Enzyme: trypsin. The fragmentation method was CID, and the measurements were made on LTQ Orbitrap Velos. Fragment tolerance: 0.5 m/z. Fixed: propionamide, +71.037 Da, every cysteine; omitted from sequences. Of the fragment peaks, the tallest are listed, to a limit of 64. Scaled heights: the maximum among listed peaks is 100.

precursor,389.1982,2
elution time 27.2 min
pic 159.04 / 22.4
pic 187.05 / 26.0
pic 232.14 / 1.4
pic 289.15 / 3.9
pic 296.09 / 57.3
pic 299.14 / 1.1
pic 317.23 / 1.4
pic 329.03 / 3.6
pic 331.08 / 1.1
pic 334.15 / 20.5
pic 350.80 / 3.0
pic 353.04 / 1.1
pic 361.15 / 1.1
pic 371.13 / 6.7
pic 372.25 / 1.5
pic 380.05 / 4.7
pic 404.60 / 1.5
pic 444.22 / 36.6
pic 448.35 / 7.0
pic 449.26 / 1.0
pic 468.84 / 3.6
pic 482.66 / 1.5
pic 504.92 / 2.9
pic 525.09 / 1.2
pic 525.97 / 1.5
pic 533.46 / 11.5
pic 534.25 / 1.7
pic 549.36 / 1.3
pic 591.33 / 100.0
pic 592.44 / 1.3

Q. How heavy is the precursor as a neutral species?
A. 776.382 Da = 2 × (m/z − 1.00728).

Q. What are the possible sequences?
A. SVFPDGR (90%)

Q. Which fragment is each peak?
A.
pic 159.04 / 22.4 [a2]
pic 187.05 / 26.0 [b2]
pic 232.14 / 1.4 [?]
pic 289.15 / 3.9 [?]
pic 296.09 / 57.3 [y5^2]
pic 299.14 / 1.1 [?]
pic 317.23 / 1.4 [?]
pic 329.03 / 3.6 [?]
pic 331.08 / 1.1 [?]
pic 334.15 / 20.5 [b3]
pic 350.80 / 3.0 [?]
pic 353.04 / 1.1 [?]
pic 361.15 / 1.1 [?]
pic 371.13 / 6.7 [?]
pic 372.25 / 1.5 [?]
pic 380.05 / 4.7 [?]
pic 404.60 / 1.5 [?]
pic 444.22 / 36.6 [y4]
pic 448.35 / 7.0 [?]
pic 449.26 / 1.0 [?]
pic 468.84 / 3.6 [?]
pic 482.66 / 1.5 [?]
pic 504.92 / 2.9 [?]
pic 525.09 / 1.2 [?]
pic 525.97 / 1.5 [?]
pic 533.46 / 11.5 [?]
pic 534.25 / 1.7 [?]
pic 549.36 / 1.3 [?]
pic 591.33 / 100.0 [y5]
pic 592.44 / 1.3 [y5+i]

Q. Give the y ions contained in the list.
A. y4 and y5.